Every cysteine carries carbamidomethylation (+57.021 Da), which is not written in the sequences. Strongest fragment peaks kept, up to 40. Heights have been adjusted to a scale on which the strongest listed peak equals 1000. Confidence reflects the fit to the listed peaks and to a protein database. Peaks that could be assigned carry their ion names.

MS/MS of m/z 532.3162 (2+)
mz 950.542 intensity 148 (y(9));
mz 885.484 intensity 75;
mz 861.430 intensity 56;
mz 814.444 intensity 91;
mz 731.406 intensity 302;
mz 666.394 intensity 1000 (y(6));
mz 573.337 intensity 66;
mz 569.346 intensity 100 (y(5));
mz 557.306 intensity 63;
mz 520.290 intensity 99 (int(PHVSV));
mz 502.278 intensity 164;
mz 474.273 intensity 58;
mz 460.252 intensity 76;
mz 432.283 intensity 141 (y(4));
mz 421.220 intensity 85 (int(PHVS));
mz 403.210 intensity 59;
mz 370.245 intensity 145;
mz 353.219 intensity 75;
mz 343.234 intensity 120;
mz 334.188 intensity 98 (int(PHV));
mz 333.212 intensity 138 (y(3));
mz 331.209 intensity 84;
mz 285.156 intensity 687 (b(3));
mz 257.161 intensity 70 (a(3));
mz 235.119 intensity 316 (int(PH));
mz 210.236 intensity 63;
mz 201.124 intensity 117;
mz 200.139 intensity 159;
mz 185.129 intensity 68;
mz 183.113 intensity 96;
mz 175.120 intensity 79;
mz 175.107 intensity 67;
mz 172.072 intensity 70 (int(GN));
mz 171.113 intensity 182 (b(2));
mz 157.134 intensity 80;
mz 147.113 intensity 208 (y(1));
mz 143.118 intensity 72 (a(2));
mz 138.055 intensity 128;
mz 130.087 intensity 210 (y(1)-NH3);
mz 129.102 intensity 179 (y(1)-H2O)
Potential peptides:
1) LGNIPHVSVK	0.99
Modified residues: none
Elemental formula: C48H82N14O13
Theoretical neutral mass: 1062.6186 Da
Precursor mass error: -0.7 ppm
Share of listed intensity explained: 62%
Bonds covered: 8 of 9
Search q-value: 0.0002
Source protein: Iron-only hydrogenase system regulator (CD630_21530, Q185U2)
Position in protein: 66-75
Precursor neutral mass: 1062.618 Da
Order not fixed by the main ion series: S8-V9

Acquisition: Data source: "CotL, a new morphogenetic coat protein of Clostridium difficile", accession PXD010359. The sample originates from Clostridioides difficile 630. Spore protein pellets in 8 M urea/100 mM NH4HCO3, sonicated, reduced (TCEP), alkylated (iodoacetamide), digested with Lys-C then trypsin, C18 desalted; nLC-1000 coupled to Q Exactive HF, DDA. Experimental condition: strain: 630; material: spores; extract: total spore proteins, urea 8 M. Protein cleavage by trypsin. Setup: Q Exactive HF, HCD.